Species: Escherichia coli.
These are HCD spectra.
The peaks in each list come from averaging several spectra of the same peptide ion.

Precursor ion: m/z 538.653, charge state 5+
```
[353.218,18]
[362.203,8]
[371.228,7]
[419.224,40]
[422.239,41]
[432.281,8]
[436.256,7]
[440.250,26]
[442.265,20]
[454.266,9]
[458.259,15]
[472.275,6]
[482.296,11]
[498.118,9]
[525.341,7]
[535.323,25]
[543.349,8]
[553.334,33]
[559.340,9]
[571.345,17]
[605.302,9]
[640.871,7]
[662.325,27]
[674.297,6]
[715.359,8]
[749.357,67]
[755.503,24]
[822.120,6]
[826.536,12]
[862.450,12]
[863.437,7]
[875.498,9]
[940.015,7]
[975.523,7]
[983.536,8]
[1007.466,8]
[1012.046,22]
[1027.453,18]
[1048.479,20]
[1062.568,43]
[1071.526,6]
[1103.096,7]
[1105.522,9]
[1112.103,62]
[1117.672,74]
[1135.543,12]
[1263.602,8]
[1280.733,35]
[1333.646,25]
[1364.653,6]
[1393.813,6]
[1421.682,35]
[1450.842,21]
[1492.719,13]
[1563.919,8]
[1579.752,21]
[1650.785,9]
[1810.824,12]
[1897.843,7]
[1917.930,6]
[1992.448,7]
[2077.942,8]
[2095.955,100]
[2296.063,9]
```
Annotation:
362.203 → y3+ +NTK
419.224 → y4+ +G
605.302 → y5+ +W
662.325 → y6+ +G
749.357 → y7+ +S
975.523 → y9+ +LI
1263.602 → y11+ +QC(cam)
1364.653 → y12+ +T
1421.682 → y13+ +G
1492.719 → y14+ +A
1579.752 → y15+ +S
1650.785 → y16+ +A
371.228 → b4+
458.259 → b5+ +S
571.345 → b6+ +L
353.218 → b4-H2O+
440.250 → b5-H2O+
553.334 → b6-H2O+
543.349 → a6+
Best match: VASISLPTS(ph)CASAGTQC(cam)LISGWGNTK (uncertain); alternatively VASISLPT(ph)SCASAGTQC(cam)LISGWGNTK (uncertain); alternatively VASISLPTSCAS(ph)AGTQC(cam)LISGWGNTK (outside chance)
The doubt is over which residue is modified.